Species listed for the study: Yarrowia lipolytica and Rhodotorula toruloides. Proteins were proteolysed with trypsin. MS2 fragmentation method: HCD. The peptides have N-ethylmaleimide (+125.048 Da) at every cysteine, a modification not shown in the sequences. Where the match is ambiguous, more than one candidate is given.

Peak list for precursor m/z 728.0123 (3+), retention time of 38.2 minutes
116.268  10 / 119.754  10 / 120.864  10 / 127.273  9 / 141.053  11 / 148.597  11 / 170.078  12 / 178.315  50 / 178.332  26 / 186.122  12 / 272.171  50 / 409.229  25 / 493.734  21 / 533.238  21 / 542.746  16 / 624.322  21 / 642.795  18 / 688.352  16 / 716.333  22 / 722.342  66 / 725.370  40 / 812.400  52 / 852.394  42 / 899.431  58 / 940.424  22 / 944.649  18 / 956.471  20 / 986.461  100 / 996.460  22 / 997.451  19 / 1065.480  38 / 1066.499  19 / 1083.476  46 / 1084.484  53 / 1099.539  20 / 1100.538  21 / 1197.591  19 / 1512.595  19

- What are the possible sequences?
  1) RFEFGGSASGSLSSSTSQHPR (99%)

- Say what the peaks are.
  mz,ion
272.171,y2
409.229,y3
624.322,y5
725.370,y6
812.400,y7
899.431,y8
986.461,y9
493.734,y9 2+
1099.539,y10
852.394,b8
996.460,b10
1083.476,b11
1065.480,b11-H2O
533.238,b11-H2O 2+
722.342,precursor-NH3 3+
1084.484,b11 13C
1100.538,y10 13C

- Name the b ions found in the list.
  b8, b10 and b11.

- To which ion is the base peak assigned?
  That peak, m/z 986.461, is y9: the last 9 residues (SSSTSQHPR), charge 1+.

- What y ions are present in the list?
  y2, y3, y5, y6, y7, y8, y9 and y10.